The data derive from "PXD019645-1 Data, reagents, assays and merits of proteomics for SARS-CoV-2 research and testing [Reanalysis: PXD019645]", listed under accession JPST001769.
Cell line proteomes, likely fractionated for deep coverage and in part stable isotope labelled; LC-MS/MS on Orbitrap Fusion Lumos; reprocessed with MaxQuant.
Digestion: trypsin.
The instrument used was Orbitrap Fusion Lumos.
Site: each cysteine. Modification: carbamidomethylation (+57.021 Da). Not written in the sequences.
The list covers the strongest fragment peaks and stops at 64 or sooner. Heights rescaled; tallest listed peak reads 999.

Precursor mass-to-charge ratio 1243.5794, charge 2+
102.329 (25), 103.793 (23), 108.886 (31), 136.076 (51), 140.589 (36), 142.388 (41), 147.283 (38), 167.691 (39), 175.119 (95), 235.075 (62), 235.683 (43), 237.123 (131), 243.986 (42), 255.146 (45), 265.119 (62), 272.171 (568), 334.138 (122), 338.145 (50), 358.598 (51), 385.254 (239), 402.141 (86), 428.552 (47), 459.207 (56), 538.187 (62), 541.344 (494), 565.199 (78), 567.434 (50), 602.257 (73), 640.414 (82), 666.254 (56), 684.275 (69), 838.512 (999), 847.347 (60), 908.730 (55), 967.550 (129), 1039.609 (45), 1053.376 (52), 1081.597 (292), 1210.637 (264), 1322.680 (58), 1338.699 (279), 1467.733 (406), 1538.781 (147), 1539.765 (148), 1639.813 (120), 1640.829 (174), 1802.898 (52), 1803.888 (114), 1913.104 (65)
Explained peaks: 136.076 -> immonium Y; 175.119 -> y1+; 235.075 -> int(SM[+15.9949]); 237.123 -> a2+; 255.146 -> y2-NH3+; 265.119 -> b2+; 272.171 -> y2+; 334.138 -> b3-H2O+; 385.254 -> y3+; 538.187 -> b5-H2O+; 541.344 -> y5+; 640.414 -> y6+; 666.254 -> b7-H2O+; 838.512 -> y8+; 967.550 -> y9+; 1081.597 -> y10+; 1210.637 -> y11+; 1338.699 -> y12+; 1467.733 -> y13+; 1538.781 -> y14+; 1639.813 -> y15+; 1640.829 -> y15+ isotope; 1802.898 -> y16+
Top candidate: TYSM[+15.9949]GGAYTAEQENEPTVGVIPR - near certain, 99%
Theoretical neutral mass: 2485.1431 Da; Backbone bonds with an ion: 15 of 22; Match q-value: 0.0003; Order not fixed by the main ion series: T1-Y2, S3-A7, P16-T17, G19-V20